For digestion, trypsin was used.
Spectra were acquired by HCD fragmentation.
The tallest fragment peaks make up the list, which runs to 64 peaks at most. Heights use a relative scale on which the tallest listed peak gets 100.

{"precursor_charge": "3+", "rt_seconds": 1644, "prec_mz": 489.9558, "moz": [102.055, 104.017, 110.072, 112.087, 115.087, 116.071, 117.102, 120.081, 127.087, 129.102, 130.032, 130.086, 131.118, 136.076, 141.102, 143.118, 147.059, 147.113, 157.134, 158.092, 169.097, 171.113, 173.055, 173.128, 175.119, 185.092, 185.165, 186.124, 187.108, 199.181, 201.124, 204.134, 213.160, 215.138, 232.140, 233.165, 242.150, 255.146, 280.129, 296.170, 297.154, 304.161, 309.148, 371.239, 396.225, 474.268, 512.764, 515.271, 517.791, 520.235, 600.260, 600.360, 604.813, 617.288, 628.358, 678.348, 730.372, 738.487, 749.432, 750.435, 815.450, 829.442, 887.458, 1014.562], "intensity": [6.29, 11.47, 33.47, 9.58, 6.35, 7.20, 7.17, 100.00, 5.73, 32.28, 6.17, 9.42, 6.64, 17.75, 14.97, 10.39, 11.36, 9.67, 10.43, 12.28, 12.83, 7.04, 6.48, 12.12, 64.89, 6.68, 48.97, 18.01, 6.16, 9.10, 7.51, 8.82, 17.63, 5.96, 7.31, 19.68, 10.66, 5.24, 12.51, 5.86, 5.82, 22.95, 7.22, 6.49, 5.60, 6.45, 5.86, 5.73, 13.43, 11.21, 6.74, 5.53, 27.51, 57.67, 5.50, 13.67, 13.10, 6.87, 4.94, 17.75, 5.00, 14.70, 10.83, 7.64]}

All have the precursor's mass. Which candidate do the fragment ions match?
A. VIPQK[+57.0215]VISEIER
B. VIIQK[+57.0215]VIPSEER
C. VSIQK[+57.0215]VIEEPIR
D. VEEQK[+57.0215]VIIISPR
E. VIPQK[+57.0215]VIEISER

B: VIIQK[+57.0215]VIPSEER. A count of matched b and y ions gives 4 for A, 11 for B, 2 for C, 1 for D and 4 for E.

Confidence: 0.90
Assignments:
175.119 → y1
304.161 → y2
520.235 → y4
617.288 → y5
309.148 → y5(2+)
730.372 → y6
829.442 → y7
1014.562 → y8
628.358 → y10(2+)
213.160 → b2
738.487 → b6
158.092 → y1-NH3
600.260 → y5-NH3
185.165 → a2
102.055 → imm E
112.087 → imm R-NH3